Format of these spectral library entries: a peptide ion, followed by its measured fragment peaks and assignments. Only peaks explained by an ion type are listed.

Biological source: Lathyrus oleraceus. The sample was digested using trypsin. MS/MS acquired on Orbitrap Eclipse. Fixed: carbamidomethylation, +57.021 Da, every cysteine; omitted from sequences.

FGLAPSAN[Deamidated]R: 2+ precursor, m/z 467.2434
  86.096; 52 (imm(L/I))
  120.081; 52 (imm(F))
  143.118; 5 (internal GL-28)
  171.113; 3 (internal GL)
  175.119; 22 (y(1))
  177.102; 8 (a(2))
  187.071; 3 (internal AN[Deamidated])
  205.097; 23 (b(2))
  273.138; 17 (y(5)^2+)
  318.182; 22 (b(3))
  448.216; 8 (y(4))
  527.260; 4 (y(5)-18)
  528.247; 6 (y(5)-17)
  545.270; 100 (y(5))
  616.307; 36 (y(6))
  729.389; 12 (y(7))
  786.412; 21 (y(8))
Assignment confidence: strong

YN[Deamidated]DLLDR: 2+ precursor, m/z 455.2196
  86.096; 15 (imm(L/I))
  136.075; 100 (imm(Y))
  158.092; 2 (y(1)-17)
  175.119; 23 (y(1))
  201.123; 3 (internal DL-28)
  229.118; 2 (internal DL)
  251.103; 13 (a(2))
  273.119; 4 (y(2)-17)
  279.098; 7 (b(2))
  290.147; 6 (y(2))
  344.146; 3 (internal N[Deamidated]DL)
  386.203; 3 (y(3)-17)
  394.125; 9 (b(3))
  403.230; 16 (y(3))
  516.314; 24 (y(4))
  631.340; 41 (y(5))
  728.356; 3 (y(6)-18)
  746.367; 41 (y(6))
Assignment confidence: very strong

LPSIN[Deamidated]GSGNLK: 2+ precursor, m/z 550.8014
  84.081; 5 (imm(K-17))
  86.096; 24 (imm(L/I))
  129.102; 9 (y(1)-18)
  130.086; 5 (y(1)-17)
  147.113; 8 (y(1))
  157.097; 11 (internal PS-28)
  167.081; 6 (internal PS-18)
  173.128; 11 (internal SI-28)
  183.149; 17 (a(2))
  185.092; 20 (internal PS)
  201.123; 4 (internal SI)
  211.144; 12 (b(2))
  260.197; 3 (y(2))
  280.166; 15 (b(3)-18)
  298.176; 16 (b(3))
  413.203; 9 (internal PSIN[Deamidated])
  431.262; 3 (y(4))
  485.254; 6 (y(10)-18^2+)
  494.259; 100 (y(10)^2+)
  518.293; 4 (y(5))
  526.287; 4 (b(5))
  575.315; 31 (y(6))
  672.331; 5 (y(7)-18)
  673.315; 5 (y(7)-17)
  690.342; 85 (y(7))
  803.425; 32 (y(8))
  841.406; 4 (b(9))
  872.447; 6 (y(9)-18)
  890.457; 58 (y(9))
  987.508; 12 (y(10))
Assignment confidence: very strong

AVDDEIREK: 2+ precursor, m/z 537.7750
  84.081; 5 (imm(K-17))
  129.102; 4 (y(1)-18)
  130.086; 2 (y(1)-17)
  143.118; 86 (a(2))
  147.113; 4 (y(1))
  171.113; 18 (b(2))
  215.103; 3 (internal VD)
  286.140; 6 (b(3))
  337.696; 2 (y(5)^2+)
  360.104; 3 (internal DDE)
  395.209; 7 (y(6)^2+)
  401.167; 2 (b(4))
  432.257; 8 (y(3))
  452.722; 24 (y(7)^2+)
  493.248; 2 (y(8)-18^2+)
  502.256; 18 (y(8)^2+)
  528.769; 4 (precursor-18^2+)
  545.341; 17 (y(4))
  656.371; 2 (y(5)-18)
  674.382; 19 (y(5))
  771.396; 2 (y(6)-18)
  789.408; 27 (y(6))
  799.396; 2 (b(7))
  886.424; 10 (y(7)-18)
  887.409; 5 (y(7)-17)
  904.434; 100 (y(7))
  928.434; 3 (b(8))
  1003.507; 2 (y(8))
Assignment confidence: very strong